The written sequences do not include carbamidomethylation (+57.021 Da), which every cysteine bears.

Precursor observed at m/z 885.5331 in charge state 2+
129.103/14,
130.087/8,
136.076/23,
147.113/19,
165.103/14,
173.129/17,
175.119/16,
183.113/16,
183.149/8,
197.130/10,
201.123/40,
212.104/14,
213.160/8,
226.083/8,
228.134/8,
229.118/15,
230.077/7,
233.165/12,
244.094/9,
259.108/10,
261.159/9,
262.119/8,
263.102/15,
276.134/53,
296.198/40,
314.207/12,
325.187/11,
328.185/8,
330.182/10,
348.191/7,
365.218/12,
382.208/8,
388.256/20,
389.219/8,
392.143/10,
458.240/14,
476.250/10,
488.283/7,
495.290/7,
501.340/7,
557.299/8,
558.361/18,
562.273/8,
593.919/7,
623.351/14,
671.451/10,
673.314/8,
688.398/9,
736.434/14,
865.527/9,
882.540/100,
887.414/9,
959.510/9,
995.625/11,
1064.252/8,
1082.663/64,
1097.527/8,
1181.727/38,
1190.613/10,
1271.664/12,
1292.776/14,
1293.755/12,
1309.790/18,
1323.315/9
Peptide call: ISIFQVSLPNLGLGALK
Assignment confidence: high
Other possibilities: nothing close
Modified residues: none
Elemental formula: C83H140N20O22
Calculated monoisotopic mass: 1769.0451 Da
Precursor error: +3.7 ppm
Backbone bonds with an ion: 12 of 16
Precursor neutral mass: 1769.052 Da
Peaks accounted for: 129.103 is y1-H2O, 130.087 is y1-NH3, 147.113 is y1, 173.129 is a2, 183.113 is b2-H2O, 201.123 is b2, 212.104 is int PN, 228.134 is int QV, 233.165 is int IF-CO, 261.159 is int IF, 276.134 is int FQ, 296.198 is b3-H2O, 314.207 is b3, 325.187 is int LPN, 330.182 is int SIF-H2O, 348.191 is int SIF, 382.208 is int PNLG, 388.256 is y4, 389.219 is int IFQ, 476.250 is int SIFQ, 495.290 is int PNLGL, 501.340 is y5, 558.361 is y6, 671.451 is y7, 688.398 is b6, 882.540 is y9, 995.625 is y10, 1082.663 is y11, 1181.727 is y12, 1309.790 is y13

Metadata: Digestion: trypsin. Acquired with HCD fragmentation.